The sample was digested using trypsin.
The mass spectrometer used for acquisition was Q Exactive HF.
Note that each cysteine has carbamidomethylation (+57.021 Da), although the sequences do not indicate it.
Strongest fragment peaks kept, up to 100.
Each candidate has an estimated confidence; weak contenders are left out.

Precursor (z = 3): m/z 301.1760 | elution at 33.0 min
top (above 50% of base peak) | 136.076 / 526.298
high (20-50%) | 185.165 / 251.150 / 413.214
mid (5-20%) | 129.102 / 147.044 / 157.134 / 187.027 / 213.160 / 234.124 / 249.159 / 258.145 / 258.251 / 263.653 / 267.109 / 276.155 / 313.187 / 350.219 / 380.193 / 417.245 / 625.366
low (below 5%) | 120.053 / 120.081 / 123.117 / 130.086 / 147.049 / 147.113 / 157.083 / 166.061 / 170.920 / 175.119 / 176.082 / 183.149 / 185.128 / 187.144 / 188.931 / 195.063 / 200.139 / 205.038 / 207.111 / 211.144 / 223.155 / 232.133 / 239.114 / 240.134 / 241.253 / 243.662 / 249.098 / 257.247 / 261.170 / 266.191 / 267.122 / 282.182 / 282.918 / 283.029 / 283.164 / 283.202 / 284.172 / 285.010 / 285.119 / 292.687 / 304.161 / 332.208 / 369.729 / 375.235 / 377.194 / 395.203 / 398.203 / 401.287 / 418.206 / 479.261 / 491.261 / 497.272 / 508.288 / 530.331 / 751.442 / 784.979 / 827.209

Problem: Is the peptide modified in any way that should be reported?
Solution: No, nothing to report.

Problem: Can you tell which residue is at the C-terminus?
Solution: Lysine, written K.

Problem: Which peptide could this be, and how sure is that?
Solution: {"YLVLHEK": "99%"}

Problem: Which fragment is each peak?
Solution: 136.08 immonium Y; 526.30 y4; 185.17 int(LV-CO); 413.21 y3; 251.15 int(LH); 625.37 y5; 267.11 int(HE); 380.19 int(LHE); 249.16 a2; 276.16 y2; 258.15 y2-H2O; 213.16 int(LV); 313.19 y5^2; 263.65 y4^2; 350.22 int(VLH); 129.10 y1-H2O; 369.73 y6^2; 479.26 int(VLHE); 395.20 y3-H2O; 130.09 y1-NH3; 207.11 y3^2; 223.16 int(LH-CO); 239.11 int(HE-CO); 249.10 int(HE-H2O); 508.29 y4-H2O; 147.11 y1

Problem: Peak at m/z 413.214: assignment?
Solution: Peak m/z 413.214 -> y3: the last 3 residues (HEK), charge 1+.

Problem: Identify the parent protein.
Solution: Co-chaperonin GroES (groES, Q88YM6, Lactiplantibacillus plantarum), residues 81 to 87 (not unique: other genes encoding it, 1).

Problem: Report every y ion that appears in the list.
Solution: y1, y2, y3, y4, y5 and y6.

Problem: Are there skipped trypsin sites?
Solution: Count: 0.